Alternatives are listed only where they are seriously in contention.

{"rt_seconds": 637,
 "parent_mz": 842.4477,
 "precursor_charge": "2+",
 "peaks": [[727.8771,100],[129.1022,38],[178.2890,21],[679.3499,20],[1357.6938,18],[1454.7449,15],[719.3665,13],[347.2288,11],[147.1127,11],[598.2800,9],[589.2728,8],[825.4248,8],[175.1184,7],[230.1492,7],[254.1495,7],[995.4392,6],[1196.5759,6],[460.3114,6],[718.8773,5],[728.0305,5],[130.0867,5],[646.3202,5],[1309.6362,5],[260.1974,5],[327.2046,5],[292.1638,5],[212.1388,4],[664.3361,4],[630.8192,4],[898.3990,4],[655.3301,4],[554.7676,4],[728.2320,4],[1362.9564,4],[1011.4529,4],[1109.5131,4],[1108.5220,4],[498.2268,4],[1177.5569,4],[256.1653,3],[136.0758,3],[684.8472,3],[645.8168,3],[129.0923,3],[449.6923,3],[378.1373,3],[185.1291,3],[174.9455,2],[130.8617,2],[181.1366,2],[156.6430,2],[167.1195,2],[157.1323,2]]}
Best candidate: TKPPGEEREAEISLK
Confidence in the match: near certain, 99%
Close rivals: -
Modifications: none
Monoisotopic mass: 1682.8839 Da
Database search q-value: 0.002
Precursor neutral mass: 1682.881 Da
Stretches of unproven order: T1-K2, G5-E11
Identified fragments:
m/z 129.1022: y1-18
m/z 130.0867: y1-17
m/z 147.1127: y1
m/z 212.1388: b2-18
m/z 230.1492: b2
m/z 260.1974: y2
m/z 327.2046: b3
m/z 347.2288: y3
m/z 460.3114: y4
m/z 630.8192: y11^2
m/z 679.3499: y12^2
m/z 718.8773: y13-18^2
m/z 719.3665: y13-17^2
m/z 727.8771: y13^2
m/z 1357.6938: y12
m/z 1454.7449: y13

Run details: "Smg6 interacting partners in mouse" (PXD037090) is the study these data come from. Species: Mus musculus. The digestion used trypsin. MS instrument: LTQ Orbitrap Elite | fragmentation: HCD.